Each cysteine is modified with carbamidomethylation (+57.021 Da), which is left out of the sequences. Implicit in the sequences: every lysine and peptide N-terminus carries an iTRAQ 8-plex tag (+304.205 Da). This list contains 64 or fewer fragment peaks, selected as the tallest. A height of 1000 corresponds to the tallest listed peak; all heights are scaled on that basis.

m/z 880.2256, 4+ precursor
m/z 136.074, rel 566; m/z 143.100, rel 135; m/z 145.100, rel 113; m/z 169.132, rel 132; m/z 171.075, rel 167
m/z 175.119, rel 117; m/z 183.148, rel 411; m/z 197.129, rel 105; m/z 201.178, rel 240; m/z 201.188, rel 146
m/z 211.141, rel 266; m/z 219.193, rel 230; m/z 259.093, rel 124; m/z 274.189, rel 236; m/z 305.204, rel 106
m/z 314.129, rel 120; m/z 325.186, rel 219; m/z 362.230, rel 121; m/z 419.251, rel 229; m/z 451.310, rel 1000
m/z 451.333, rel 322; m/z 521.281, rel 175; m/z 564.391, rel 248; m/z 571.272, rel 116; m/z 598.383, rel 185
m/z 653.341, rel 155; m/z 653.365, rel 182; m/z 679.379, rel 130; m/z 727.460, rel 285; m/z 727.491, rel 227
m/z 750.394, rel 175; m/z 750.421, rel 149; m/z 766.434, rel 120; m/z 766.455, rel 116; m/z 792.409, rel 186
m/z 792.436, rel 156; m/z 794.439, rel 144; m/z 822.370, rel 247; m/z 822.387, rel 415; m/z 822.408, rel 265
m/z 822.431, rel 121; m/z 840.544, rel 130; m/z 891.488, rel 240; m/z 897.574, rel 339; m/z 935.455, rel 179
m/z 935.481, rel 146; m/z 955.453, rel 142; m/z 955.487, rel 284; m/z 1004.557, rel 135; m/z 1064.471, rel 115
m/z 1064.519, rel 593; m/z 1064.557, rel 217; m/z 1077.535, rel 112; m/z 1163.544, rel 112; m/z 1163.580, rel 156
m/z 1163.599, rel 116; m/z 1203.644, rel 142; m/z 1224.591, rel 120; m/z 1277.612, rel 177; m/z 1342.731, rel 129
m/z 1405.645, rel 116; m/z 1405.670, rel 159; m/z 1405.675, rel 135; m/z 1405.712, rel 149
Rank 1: TDWDLEVNQPIAGNYYPINLGIYIK
ID confidence: 99%
Chemical formula: C150[13C]14H249N37[15N]2O46
Explained intensity: 38%
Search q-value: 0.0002
Precursor neutral mass: 3516.873 Da
Residues the ladder does not order: T1-D2, W3-D4, P10-L20
Identified fragments: 451.310 y1+ | 1064.519 b6+ | 136.074 immonium Y | 822.387 b4+ | 897.574 y5+ | 727.460 y3+ | 564.391 y2+ | 274.189 y2-NH3++ | 325.186 int PIN | 1277.612 b8+ | 521.281 b2+ | 1163.580 b7+ | 935.481 b5+ | 1405.675 b9+ | 679.379 a3+ | 840.544 y4+

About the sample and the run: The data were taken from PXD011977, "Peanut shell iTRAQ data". This sample is of Arachis hypogaea origin. Sample details: run type: fraction series; material: shell; extract: high-pH reversed-phase peptide fraction; itraq channels: mixed treatment conditions. Digestion enzyme: trypsin. Instrument | TripleTOF 5600.